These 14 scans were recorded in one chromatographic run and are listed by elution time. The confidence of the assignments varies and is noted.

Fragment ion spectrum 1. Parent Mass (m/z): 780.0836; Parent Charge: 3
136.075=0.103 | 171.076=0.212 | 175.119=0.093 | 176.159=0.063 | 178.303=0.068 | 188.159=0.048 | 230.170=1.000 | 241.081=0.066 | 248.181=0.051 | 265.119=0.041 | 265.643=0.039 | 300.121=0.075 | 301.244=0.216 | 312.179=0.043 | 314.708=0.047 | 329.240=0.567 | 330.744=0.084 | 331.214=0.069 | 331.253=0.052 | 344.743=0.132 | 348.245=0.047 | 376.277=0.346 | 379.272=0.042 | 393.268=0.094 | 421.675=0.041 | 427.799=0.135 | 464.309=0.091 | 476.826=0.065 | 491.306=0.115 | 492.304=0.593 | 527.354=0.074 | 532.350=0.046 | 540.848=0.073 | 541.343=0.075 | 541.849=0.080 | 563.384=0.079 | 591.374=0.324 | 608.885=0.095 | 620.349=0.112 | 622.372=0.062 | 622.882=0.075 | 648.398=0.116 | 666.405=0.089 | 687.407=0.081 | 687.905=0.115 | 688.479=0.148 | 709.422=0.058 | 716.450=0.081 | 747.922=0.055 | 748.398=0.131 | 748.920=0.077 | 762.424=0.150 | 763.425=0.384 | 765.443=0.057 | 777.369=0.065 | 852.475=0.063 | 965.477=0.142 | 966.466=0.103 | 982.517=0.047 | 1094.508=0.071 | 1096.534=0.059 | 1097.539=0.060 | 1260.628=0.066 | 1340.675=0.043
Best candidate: (tmt)-TK(tmt)PPPTYESEEEDK(tmt) at M+1 - 0.99
Explained intensity: 30% | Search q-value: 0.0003 | Neutral mass: 2337.229 Da (M+1 peak)
Peak labels: Imm-Y 136.08, cleaved tag 230.17, b2 2+ 344.74, y1 376.28, b3 2+ 393.27, y2 491.31, b6 2+ 540.85, y3 620.35, b7 2+ 622.37, b2 688.48, y6 965.48, y7 1094.51

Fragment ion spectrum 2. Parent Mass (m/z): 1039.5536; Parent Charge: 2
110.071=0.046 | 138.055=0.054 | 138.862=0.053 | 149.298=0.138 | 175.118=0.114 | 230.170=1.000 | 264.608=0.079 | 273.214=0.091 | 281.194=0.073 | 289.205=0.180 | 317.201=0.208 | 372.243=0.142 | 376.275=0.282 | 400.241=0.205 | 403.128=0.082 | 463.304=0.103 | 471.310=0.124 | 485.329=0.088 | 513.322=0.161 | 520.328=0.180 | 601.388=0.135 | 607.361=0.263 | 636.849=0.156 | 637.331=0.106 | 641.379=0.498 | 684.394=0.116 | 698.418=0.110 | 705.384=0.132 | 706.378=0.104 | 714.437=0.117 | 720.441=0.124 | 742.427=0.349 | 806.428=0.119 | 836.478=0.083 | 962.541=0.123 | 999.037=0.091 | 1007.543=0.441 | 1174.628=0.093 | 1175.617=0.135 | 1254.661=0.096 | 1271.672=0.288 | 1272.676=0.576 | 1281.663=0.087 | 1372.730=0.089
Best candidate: (tmt)-SM(ox)LQTPPDQNLSGSK(tmt) at M+1 - 0.99
Explained intensity: 65% | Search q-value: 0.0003 | Neutral mass: 2077.093 Da (M+1 peak)
Peak labels: cleaved tag 230.17, a1 289.21, b1 317.20, y1 376.28, b2-CH4SO 400.24, y2 463.30, b3-CH4SO 513.32, y3 520.33, y4 607.36, b4-CH4SO 641.38, b4 705.38, y5 720.44, b5-CH4SO 742.43, b5 806.43, y7 962.54, y9 1174.63, y10-NH3 1254.66, y10 1271.67, y10 M+1 1272.68, y11 1372.73

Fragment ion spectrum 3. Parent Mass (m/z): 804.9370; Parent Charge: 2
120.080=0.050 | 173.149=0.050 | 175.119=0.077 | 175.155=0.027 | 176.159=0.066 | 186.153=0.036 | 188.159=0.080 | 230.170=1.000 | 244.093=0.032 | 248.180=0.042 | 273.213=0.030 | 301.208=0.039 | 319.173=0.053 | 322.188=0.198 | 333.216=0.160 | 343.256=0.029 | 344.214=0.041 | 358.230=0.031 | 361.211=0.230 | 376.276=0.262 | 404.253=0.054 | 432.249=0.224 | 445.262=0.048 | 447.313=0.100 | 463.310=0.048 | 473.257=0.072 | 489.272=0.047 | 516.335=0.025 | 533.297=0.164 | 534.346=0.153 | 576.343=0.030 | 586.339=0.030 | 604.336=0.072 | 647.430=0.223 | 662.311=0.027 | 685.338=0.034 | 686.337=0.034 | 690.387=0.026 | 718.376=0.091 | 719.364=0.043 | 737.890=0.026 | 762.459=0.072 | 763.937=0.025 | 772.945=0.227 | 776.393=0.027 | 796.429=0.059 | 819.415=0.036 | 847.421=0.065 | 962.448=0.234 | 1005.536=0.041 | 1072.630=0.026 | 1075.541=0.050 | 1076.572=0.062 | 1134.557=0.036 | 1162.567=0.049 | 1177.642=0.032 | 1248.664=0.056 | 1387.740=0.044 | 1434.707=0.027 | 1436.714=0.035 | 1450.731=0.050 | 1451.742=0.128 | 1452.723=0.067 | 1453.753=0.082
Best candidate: (tmt)-MATANEDLSAK(tmt) - 0.99
Explained intensity: 62% | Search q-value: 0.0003 | Neutral mass: 1607.859 Da
Peak labels: cleaved tag 230.17, int NE 244.09, a1 333.22, b1 361.21, y1 376.28, a2 404.25, b2 432.25, y2 447.31, y3-H2O 516.34, b3 533.30, y3 534.35, b4 604.34, y4 647.43, b5 718.38, y5 762.46, parent-NH3 2+ 796.43, b6 847.42, b7 962.45, y7 1005.54, b8 1075.54, y8 1076.57, b9 1162.57, y10 1248.66

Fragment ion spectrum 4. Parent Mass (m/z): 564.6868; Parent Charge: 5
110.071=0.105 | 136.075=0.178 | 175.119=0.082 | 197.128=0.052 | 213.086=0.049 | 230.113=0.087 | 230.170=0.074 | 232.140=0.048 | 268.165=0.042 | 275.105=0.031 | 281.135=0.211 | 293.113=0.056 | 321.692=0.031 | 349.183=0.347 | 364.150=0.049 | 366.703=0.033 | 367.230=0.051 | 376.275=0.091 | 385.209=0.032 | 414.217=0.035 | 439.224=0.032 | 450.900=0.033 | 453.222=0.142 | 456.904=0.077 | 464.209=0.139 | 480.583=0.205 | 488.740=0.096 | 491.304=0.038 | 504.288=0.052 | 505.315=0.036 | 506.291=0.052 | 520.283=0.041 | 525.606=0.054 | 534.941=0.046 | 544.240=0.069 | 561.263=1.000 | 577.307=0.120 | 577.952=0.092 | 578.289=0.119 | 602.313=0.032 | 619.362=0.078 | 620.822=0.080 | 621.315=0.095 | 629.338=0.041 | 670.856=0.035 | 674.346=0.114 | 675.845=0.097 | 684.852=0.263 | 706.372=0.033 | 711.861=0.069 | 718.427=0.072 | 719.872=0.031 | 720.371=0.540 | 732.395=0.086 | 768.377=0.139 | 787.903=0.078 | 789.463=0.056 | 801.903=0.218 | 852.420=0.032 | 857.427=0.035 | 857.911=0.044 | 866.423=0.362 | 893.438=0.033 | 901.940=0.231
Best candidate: (tmt)-HHLDLGHNSQAYEALTQIPDSSR at M+1 - 0.99
Explained intensity: 78% | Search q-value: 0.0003 | Neutral mass: 2818.398 Da (M+1 peak)
Peak labels: Imm-H 110.07, Imm-Y 136.08, y1 175.12, int PD 213.09, int TQ 230.11, cleaved tag 230.17, int YE-H2O 275.11, y5 2+ 281.14, int YE 293.11, y3 349.18, int AYE 364.15, b4 2+ 366.70, b1 367.23, b8 3+ 385.21, b9 3+ 414.22, b10 3+ 456.90, y4 464.21, b11 3+ 480.58, b2 504.29, b7 2+ 520.28, b12 3+ 534.94, y5-NH3 544.24, y5 561.26, b8 2+ 577.31, b13 3+ 577.95, b13 3+ M+1 578.29, b9 2+ 620.82, y6 674.35, b10-H2O 2+ 675.85, b10 2+ 684.85, b11-NH3 2+ 711.86, b11 2+ 720.37, b4 732.40, b12 2+ 801.90, b13-NH3 2+ 857.91, b13 2+ 866.42, b14 2+ 901.94

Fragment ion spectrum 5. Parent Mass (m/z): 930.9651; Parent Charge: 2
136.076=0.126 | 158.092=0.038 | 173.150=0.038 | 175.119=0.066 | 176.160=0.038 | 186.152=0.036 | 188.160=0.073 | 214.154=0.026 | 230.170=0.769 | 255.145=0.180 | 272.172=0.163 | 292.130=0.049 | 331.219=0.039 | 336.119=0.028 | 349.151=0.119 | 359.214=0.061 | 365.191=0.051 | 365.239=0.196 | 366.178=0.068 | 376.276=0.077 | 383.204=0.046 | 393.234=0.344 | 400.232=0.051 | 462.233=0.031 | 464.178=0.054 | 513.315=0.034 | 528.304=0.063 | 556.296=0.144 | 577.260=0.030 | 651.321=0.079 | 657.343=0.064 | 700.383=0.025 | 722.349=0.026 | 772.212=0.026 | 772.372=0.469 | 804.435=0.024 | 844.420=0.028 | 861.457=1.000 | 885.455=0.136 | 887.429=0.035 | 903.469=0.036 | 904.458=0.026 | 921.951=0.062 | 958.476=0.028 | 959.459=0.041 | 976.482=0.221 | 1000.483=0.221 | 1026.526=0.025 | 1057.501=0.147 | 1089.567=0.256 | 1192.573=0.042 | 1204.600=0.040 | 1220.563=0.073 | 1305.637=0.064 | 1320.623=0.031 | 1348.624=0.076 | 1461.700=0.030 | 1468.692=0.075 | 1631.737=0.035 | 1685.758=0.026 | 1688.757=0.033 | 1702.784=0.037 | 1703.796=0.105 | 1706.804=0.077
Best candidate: (tmt)-YYTDLN(deam)GYQIQPR - 0.99
Explained intensity: 80% | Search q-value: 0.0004 | Neutral mass: 1859.916 Da
Peak labels: Imm-Y 136.08, y1-NH3 158.09, y1 175.12, cleaved tag 230.17, y2-NH3 255.15, y2 272.17, int YQ 292.13, int N(deam)GY 336.12, int GYQ 349.15, a1 365.24, y3-NH3 383.20, b1 393.23, y3 400.23, int GYQI 462.23, int N(deam)GYQ 464.18, y4 513.32, a2 528.30, b2 556.30, b3 657.34, b4 772.37, y6 804.44, y7 861.46, b5 885.46, y8-NH3 959.46, y8 976.48, b6 1000.48, b7 1057.50, y9 1089.57, a8 1192.57, y10 1204.60, b8 1220.56, y11 1305.64, a9 1320.62, b9 1348.62, b10 1461.70

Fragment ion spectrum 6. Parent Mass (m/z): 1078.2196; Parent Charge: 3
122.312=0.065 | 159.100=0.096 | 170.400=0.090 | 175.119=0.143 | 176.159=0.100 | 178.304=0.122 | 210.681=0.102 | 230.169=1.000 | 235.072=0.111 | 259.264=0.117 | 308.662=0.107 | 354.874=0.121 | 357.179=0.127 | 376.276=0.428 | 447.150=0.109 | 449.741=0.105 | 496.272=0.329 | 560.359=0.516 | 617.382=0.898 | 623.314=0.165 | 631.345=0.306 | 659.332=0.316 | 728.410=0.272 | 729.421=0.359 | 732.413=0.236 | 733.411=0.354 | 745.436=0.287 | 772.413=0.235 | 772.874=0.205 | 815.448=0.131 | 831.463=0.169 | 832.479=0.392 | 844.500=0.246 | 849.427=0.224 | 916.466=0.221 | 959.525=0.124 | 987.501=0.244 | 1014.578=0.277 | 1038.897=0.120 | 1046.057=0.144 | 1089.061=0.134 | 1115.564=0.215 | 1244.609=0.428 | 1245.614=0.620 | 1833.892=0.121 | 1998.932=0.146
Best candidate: (tmt)-EHYLSGAQEPDSM(ox)AGVIVEQVQGPSK(tmt) at M+2 - 0.85
Explained intensity: 61% | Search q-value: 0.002 | Neutral mass: 3231.637 Da (M+2 peak)
Peak labels: cleaved tag 230.17, int SM(ox) 235.07, y1 376.28, int PDSM(ox) 447.15, b6-H2O 2+ 449.74, b2 496.27, y3 560.36, y4 617.38, a3 631.35, b3 659.33, y5-NH3 728.41, y5 745.44, b4 772.41, y6 844.50, b6 916.47, b7 987.50, b8 1115.56, b9 1244.61, b9 M+1 1245.61

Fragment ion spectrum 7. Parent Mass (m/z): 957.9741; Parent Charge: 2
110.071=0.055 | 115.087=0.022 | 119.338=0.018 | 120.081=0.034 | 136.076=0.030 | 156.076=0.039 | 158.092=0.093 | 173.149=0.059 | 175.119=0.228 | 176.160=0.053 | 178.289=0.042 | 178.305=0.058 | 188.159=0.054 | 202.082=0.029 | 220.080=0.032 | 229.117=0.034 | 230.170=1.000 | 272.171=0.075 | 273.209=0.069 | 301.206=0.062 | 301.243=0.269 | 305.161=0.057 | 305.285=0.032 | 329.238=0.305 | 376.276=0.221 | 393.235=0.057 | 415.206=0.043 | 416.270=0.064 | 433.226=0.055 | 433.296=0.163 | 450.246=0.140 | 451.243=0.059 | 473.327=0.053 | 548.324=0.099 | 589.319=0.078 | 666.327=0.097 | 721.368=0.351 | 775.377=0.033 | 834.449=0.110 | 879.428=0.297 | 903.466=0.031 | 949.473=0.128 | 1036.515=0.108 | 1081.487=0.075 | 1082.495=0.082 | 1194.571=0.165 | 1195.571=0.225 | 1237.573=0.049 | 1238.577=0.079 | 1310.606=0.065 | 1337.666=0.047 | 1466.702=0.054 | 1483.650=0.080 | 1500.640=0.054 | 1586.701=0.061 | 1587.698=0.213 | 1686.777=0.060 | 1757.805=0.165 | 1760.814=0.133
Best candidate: (tmt)-VSW(kyn)DISDSNVEQFR - 0.90
Explained intensity: 59% | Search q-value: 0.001 | Neutral mass: 1913.934 Da
Peak labels: Imm-F 120.08, y1-NH3 158.09, y1 175.12, int SN 202.08, int DI 229.12, cleaved tag 230.17, a1 301.24, y2-NH3 305.16, b1 329.24, b2 416.27, y3 450.25, b4 721.37, y6-NH3 775.38, b5 834.45, y7 879.43, b6-H2O 903.47, b7 1036.52, y9 1081.49, y9 M+1 1082.50, y10 1194.57, y10 M+1 1195.57, b9 1237.57, y13 1586.70

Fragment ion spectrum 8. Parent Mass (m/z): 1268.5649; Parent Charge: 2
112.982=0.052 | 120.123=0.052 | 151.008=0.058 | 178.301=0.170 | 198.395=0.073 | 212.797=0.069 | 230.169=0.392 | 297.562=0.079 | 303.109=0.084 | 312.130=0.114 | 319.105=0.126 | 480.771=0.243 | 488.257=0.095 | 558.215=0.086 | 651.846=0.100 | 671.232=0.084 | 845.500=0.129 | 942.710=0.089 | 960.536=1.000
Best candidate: (tmt)-EEK(tmt)DPGMGAMGGM(ox)GGGMGGGMF at M+1 - 0.10; alternatively (tmt)-EEK(tmt)DPGMGAMGGMGGGM(ox)GGGMF at M+1 - 0.10; alternatively (tmt)-EEK(tmt)DPGMGAMGGMGGGMGGGM(ox)F at M+1 - 0.10; alternatively (tmt)-EEK(tmt)DPGMGAM(ox)GGMGGGMGGGMF at M+1 - 0.10
The peaks do not settle the modification site.
Neutral mass: 2535.115 Da (M+1 peak)
Peak labels for the leading candidate: cleaved tag 230.17, int GGM(ox)G 319.11, b2 488.26, b3 845.50, b4 960.54

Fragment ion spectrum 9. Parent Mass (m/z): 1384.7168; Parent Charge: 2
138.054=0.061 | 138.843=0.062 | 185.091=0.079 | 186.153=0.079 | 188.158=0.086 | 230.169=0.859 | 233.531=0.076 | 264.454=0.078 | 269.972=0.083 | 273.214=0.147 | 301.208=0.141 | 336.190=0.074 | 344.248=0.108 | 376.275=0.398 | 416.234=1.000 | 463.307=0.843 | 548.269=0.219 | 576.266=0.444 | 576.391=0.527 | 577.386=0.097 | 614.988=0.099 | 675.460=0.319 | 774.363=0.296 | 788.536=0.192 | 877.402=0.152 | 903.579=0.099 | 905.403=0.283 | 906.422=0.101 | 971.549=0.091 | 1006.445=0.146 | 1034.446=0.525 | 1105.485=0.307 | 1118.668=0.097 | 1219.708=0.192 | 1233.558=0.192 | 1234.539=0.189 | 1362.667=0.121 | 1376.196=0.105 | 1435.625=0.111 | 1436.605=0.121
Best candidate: (tmt)-ADC(cam)PTMEAQTTLTTNDIVISK(tmt) at M+1 - 0.99
Explained intensity: 76% | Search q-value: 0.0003 | Neutral mass: 2767.419 Da (M+1 peak)
Peak labels: cleaved tag 230.17, a1 273.21, b1 301.21, y1 376.28, b2 416.23, y2 463.31, a3 548.27, b3 576.27, y3 576.39, y4 675.46, b5 774.36, y5 788.54, y6 903.58, b6 905.40, b7 1034.45, b8 1105.49, y8 1118.67, y9 1219.71, b11 1435.63

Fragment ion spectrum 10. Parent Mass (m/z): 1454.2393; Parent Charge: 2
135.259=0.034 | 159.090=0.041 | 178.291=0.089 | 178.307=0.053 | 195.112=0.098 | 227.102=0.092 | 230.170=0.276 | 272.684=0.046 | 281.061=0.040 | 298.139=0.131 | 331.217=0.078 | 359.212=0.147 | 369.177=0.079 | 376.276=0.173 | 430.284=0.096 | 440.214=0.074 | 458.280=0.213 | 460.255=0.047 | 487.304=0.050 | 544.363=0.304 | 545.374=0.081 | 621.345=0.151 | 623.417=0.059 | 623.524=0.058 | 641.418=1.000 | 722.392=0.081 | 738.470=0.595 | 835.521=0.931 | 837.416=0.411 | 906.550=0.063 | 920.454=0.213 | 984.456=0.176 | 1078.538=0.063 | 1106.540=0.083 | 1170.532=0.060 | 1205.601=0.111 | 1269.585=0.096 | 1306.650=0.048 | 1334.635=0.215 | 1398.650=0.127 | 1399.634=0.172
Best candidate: (tmt)-EVYTDM(ox)WVEPEAAAYAPPPPAK(tmt) at M+1 - 0.99
Explained intensity: 86% | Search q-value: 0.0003 | Neutral mass: 2906.464 Da (M+1 peak)
Peak labels: Imm-W 159.09, int PP 195.11, int EP 227.10, cleaved tag 230.17, int PEA 298.14, a1 331.22, b1 359.21, int PEAA 369.18, y1 376.28, a2 430.28, int PEAAA 440.21, b2 458.28, int PPPPA 460.26, y3 544.36, b3 621.35, y4 641.42, b4 722.39, y5 738.47, y6 835.52, b5 837.42, b6-CH4SO 920.45, b6 984.46, b7-CH4SO 1106.54, b7 1170.53, b8-CH4SO 1205.60, b9-CH4SO 1334.64, b9 1398.65

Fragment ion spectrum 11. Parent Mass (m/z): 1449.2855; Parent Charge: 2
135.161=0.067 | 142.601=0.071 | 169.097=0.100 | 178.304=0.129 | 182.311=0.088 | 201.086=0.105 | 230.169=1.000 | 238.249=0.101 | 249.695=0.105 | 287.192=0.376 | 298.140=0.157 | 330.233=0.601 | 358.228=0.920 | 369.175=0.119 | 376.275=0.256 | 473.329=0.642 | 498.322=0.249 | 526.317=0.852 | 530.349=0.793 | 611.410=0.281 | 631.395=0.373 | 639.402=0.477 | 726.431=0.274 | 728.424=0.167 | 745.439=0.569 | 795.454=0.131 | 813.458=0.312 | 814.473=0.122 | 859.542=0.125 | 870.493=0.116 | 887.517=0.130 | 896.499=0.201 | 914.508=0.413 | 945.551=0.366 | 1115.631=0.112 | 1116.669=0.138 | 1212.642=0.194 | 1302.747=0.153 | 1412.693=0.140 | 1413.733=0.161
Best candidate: (tmt)-GAPAISSTPAEAELAGEGISINTGPK(tmt) at M+1 - 0.99
Explained intensity: 84% | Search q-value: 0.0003 | Neutral mass: 2896.556 Da (M+1 peak)
Peak labels: int AP 169.10, int AE 201.09, cleaved tag 230.17, b1 287.19, int PAE 298.14, a2 330.23, b2 358.23, int PAEA 369.18, y1 376.28, y2 473.33, a4 498.32, b4 526.32, y3 530.35, a5 611.41, y4 631.40, b5 639.40, b6 726.43, y5 745.44, b7-H2O 795.45, b7 813.46, b8-H2O 896.50, b8 914.51, y7 945.55, y23-H2O 2+ 1212.64

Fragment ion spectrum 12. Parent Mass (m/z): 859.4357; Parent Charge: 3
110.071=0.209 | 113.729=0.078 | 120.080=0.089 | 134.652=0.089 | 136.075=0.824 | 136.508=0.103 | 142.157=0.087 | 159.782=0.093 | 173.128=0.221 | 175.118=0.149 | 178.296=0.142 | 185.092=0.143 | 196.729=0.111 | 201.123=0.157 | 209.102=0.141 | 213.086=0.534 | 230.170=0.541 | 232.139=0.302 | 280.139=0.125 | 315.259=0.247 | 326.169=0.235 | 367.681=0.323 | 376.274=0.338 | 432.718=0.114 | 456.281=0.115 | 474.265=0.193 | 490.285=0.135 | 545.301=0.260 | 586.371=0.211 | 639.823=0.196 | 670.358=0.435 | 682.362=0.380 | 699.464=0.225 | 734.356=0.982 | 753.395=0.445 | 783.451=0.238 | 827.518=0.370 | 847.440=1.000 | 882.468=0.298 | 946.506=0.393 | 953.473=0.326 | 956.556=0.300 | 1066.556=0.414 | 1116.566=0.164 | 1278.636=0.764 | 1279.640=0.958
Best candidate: (tmt)-IM(ox)EDLVTSYPDLAEAHALEGR at M+1 - 0.99
Explained intensity: 77% | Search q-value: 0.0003 | Neutral mass: 2575.285 Da (M+1 peak)
Peak labels: Imm-H 110.07, Imm-Y 136.08, int VT-CO 173.13, y1 175.12, int PD-CO 185.09, int VT 201.12, int AH 209.10, int PD 213.09, cleaved tag 230.17, y2 232.14, int AHA 280.14, a1 315.26, int PDL 326.17, y8-H2O 2+ 432.72, y4 474.27, b2 490.29, y5 545.30, y12 2+ 639.82, b4-CH4SO 670.36, y6 682.36, b4 734.36, y7 753.40, b5 847.44, b6 946.51, y9 953.47, y10 1066.56, b8-H2O 1116.57, y12 1278.64, b9-H2O 1279.64

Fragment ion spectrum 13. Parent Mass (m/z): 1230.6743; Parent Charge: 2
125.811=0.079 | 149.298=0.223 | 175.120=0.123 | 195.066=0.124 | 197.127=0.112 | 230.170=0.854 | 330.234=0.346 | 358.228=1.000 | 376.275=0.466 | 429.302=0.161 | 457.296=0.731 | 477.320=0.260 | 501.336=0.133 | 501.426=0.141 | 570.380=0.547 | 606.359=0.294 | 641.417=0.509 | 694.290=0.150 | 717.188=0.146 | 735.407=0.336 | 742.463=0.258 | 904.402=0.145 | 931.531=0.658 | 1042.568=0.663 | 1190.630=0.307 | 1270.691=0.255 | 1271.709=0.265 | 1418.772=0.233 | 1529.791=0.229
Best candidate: (tmt)-QVLATGQDFPLEPVEETK(tmt) at M+1 - 0.99
Explained intensity: 74% | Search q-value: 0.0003 | Neutral mass: 2459.334 Da (M+1 peak)
Peak labels: int PV 197.13, cleaved tag 230.17, a1 330.23, b1 358.23, y1 376.28, a2 429.30, b2 457.30, y2 477.32, b3 570.38, y3 606.36, b4 641.42, y4 735.41, b5 742.46, y6 931.53, b8 1042.57

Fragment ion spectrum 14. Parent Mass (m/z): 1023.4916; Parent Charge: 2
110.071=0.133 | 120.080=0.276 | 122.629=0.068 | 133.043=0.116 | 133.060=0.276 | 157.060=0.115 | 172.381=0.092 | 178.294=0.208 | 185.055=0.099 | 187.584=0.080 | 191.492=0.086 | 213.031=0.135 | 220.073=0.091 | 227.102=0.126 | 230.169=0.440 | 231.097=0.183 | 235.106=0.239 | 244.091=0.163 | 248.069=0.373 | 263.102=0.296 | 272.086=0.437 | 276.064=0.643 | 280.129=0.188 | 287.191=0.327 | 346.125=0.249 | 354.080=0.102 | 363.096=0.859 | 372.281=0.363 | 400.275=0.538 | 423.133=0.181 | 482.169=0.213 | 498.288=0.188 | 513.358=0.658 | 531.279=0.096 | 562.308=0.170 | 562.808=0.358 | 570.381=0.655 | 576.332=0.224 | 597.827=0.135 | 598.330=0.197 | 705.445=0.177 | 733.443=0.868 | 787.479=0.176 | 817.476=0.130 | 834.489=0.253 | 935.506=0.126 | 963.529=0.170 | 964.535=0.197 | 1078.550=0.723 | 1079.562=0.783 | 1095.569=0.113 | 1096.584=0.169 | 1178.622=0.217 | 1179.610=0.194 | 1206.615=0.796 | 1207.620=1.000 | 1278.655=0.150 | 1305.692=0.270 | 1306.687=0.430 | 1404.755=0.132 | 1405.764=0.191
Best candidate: (tmt)-GILGYTEDQVVSC(cam)DFN - 0.99
Explained intensity: 66% | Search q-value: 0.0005 | Neutral mass: 2044.969 Da
Peak labels: Imm-F 120.08, Imm-C(cam) 133.04, y1 133.06, cleaved tag 230.17, y2-NH3 263.10, y2 280.13, b1 287.19, int TED 346.13, int SC(cam)D 363.10, a2 372.28, b2 400.28, int C(cam)DF 423.13, b3 513.36, b4 570.38, a5 705.45, b5 733.44, b6 834.49, b7 963.53, b7 M+1 964.54, b8 1078.55, b8 M+1 1079.56, a9 1178.62, b9 1206.62, b9 M+1 1207.62, b10 1305.69, b10 M+1 1306.69, b11 1404.76, b11 M+1 1405.76

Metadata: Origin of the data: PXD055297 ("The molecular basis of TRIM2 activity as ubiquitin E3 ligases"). Species listed for the study: Homo sapiens and Mus musculus. The protease here was trypsin. Note that fragmentation was by HCD.